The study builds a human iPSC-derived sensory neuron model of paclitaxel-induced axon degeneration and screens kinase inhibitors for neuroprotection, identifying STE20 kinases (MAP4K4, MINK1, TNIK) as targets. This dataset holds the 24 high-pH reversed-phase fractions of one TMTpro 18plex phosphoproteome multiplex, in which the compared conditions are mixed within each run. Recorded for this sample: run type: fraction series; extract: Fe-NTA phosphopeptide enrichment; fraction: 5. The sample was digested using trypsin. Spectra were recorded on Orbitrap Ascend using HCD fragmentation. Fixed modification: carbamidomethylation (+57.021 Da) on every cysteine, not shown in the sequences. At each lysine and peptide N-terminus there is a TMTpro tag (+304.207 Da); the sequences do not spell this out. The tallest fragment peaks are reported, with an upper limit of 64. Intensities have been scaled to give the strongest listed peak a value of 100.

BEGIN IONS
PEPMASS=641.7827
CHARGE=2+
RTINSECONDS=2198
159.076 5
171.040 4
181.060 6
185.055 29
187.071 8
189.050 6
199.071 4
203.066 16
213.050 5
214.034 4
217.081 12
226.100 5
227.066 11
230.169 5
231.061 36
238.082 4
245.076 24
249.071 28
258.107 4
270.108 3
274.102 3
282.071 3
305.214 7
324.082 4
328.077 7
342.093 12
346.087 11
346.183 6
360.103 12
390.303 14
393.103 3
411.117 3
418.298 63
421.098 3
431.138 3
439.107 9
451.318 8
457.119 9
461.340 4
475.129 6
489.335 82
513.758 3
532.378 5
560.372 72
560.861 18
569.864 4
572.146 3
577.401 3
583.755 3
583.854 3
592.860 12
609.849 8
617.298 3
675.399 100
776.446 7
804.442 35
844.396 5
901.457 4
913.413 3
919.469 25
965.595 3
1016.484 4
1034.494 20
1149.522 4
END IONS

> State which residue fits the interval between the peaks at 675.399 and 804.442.
The gap equals 129.043 and corresponds to glutamate (E), which has a residue mass of 129.043.

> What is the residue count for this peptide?
It has 9 residues.

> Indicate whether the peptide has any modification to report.
No.

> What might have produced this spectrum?
LAADEDDDD (0.99)

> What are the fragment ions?
249.07	y2
418.30	b1
489.34	b2
560.37	b3
675.40	b4
804.44	b5
919.47	b6
1034.49	b7
1149.52	b8
231.06	y2-H2O
346.09	y3-H2O
901.46	b6-H2O
1016.48	b7-H2O
390.30	a1
461.34	a2
532.38	a3
776.45	a5
159.08	int. AD-CO
187.07	int. AD
217.08	int. DE-CO
227.07	int. DE-H2O
245.08	int. DE
258.11	int. AAD
342.09	int. DED-H2O
360.10	int. DED
431.14	int. ADED
475.13	int. DEDD
305.21	whole tag

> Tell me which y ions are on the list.
y2.